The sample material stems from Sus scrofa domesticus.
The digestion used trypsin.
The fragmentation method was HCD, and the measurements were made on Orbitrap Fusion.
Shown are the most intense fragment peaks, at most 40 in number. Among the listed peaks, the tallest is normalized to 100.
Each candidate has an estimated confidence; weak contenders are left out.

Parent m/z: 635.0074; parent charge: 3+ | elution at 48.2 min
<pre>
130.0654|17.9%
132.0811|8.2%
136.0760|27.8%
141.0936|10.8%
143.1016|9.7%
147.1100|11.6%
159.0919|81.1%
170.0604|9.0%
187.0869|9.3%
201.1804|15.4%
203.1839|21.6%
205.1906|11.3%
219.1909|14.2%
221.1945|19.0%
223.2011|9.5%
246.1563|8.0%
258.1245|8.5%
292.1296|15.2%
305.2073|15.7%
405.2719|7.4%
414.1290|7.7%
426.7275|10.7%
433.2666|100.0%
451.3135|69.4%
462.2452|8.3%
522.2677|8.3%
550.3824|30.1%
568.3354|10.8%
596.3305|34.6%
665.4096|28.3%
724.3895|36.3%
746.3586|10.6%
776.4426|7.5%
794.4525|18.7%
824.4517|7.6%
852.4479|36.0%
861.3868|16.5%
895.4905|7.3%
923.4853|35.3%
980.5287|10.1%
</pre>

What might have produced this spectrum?
[+304.2054]-QYQQAWEDVK[+304.2054] - 0.99

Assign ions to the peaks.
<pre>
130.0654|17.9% ?
132.0811|8.2% ?
136.0760|27.8% immonium Y
141.0936|10.8% ?
143.1016|9.7% ?
147.1100|11.6% ?
159.0919|81.1% immonium W
170.0604|9.0% ?
187.0869|9.3% ?
201.1804|15.4% ?
203.1839|21.6% ?
205.1906|11.3% ?
219.1909|14.2% ?
221.1945|19.0% ?
223.2011|9.5% ?
246.1563|8.0% ?
258.1245|8.5% AW internal
292.1296|15.2% YQ internal
305.2073|15.7% ?
405.2719|7.4% a1
414.1290|7.7% ?
426.7275|10.7% ?
433.2666|100.0% b1
451.3135|69.4% y1
462.2452|8.3% ?
522.2677|8.3% ?
550.3824|30.1% y2
568.3354|10.8% a2
596.3305|34.6% b2
665.4096|28.3% y3
724.3895|36.3% b3
746.3586|10.6% ?
776.4426|7.5% y4-H2O
794.4525|18.7% y4
824.4517|7.6% a4
852.4479|36.0% b4
861.3868|16.5% ?
895.4905|7.3% a5
923.4853|35.3% b5
980.5287|10.1% y5
</pre>